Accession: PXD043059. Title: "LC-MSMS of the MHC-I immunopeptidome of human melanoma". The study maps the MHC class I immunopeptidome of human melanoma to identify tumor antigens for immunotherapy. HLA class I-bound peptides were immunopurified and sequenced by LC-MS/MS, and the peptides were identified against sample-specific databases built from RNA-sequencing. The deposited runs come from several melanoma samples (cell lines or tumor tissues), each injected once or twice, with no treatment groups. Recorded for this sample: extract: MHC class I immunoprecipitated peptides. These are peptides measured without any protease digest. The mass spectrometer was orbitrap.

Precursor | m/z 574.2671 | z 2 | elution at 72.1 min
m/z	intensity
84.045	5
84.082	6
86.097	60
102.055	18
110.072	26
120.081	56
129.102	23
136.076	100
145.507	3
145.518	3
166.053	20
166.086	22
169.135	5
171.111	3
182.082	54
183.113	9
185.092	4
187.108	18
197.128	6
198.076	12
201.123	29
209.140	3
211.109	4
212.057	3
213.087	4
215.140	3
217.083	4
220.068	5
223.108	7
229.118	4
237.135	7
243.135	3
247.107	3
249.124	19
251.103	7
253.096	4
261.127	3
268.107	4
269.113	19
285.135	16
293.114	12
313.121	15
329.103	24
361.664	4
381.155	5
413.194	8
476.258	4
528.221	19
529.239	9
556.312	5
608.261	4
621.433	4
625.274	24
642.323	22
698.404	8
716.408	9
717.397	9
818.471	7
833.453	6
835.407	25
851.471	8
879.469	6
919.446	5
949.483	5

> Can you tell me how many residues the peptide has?
The peptide is 9 residues long.

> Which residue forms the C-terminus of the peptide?
Phenylalanine, written F.

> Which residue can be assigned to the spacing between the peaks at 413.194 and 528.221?
That is a gap of 115.027, so it matches aspartate (D) (residue mass 115.027).

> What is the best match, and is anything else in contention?
FHQDPPLM[+15.9949]F
Confidence: 99%

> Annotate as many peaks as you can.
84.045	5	Q-NH3 immonium
84.082	6	?
86.097	60	L/I immonium
102.055	18	?
110.072	26	H immonium
120.081	56	F immonium
129.102	23	?
136.076	100	?
145.507	3	?
145.518	3	?
166.053	20	?
166.086	22	y1
169.135	5	?
171.111	3	?
182.082	54	?
183.113	9	?
185.092	4	?
187.108	18	?
197.128	6	?
198.076	12	?
201.123	29	?
209.140	3	?
211.109	4	?
212.057	3	?
213.087	4	?
215.140	3	?
217.083	4	?
220.068	5	?
223.108	7	?
229.118	4	?
237.135	7	?
243.135	3	?
247.107	3	?
249.124	19	y2-CH4SO
251.103	7	?
253.096	4	?
261.127	3	?
268.107	4	?
269.113	19	?
285.135	16	b2
293.114	12	?
313.121	15	y2
329.103	24	?
361.664	4	b6²⁺
381.155	5	HQD internal
413.194	8	b3
476.258	4	?
528.221	19	b4
529.239	9	?
556.312	5	y5-CH4SO
608.261	4	?
621.433	4	?
625.274	24	b5
642.323	22	?
698.404	8	?
716.408	9	?
717.397	9	?
818.471	7	?
833.453	6	?
835.407	25	b7
851.471	8	?
879.469	6	?
919.446	5	?
949.483	5	?

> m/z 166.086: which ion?
m/z 166.086: y1, the last residue (F), charge 1+.

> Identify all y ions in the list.
y1 and y2.

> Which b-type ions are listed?
b2, b3, b4, b5, b6 and b7.